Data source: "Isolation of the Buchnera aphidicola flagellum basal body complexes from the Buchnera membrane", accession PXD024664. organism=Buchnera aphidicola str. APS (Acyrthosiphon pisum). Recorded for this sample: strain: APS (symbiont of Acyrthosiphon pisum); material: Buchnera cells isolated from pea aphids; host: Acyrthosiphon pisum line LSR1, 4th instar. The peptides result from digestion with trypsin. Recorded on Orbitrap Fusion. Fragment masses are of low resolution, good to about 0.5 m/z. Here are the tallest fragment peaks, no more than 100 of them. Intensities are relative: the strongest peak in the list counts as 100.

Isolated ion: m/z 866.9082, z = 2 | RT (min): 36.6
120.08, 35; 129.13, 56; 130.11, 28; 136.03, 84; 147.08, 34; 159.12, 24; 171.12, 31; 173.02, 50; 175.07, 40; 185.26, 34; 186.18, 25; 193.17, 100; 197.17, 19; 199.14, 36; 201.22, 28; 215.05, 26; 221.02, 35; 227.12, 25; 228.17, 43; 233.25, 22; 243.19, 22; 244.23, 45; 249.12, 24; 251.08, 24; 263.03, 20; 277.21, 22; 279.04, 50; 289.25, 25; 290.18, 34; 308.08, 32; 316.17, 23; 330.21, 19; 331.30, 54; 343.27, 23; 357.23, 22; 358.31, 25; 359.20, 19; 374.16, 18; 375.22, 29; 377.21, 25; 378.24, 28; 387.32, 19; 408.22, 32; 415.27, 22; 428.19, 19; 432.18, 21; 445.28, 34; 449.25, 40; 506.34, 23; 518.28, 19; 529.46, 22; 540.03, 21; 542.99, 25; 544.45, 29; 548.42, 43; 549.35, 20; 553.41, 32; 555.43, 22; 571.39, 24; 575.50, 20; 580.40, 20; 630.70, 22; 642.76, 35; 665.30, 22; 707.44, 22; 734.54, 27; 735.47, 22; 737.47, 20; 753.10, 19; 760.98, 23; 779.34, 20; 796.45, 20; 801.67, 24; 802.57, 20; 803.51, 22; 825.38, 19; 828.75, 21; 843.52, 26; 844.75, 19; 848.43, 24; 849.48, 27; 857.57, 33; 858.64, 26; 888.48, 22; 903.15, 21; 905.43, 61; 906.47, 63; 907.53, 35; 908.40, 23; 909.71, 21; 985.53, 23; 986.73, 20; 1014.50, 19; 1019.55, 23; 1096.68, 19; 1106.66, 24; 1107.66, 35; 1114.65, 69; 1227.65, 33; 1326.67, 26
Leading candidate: YDVQIEYDVYNPSK
Match confidence: 0.98
Modified residues: none; Elemental formula: C79H113N17O27; Bond coverage: 9 of 13; Precursor neutral mass: 1731.802 Da; Order not fixed by the main ion series: Y1-D2, Y7-D8, V9-Y10, P12-S13
Fragment assignments:
- 129.13: y1-H2O
- 147.08: y1
- 251.08: a2
- 279.04: b2
- 331.30: y3
- 378.24: b3
- 428.19: y4-NH3
- 445.28: y4
- 506.34: b4
- 707.44: y6
- 857.57: parent-H2O++
- 985.53: y8
- 1114.65: y9
- 1227.65: y10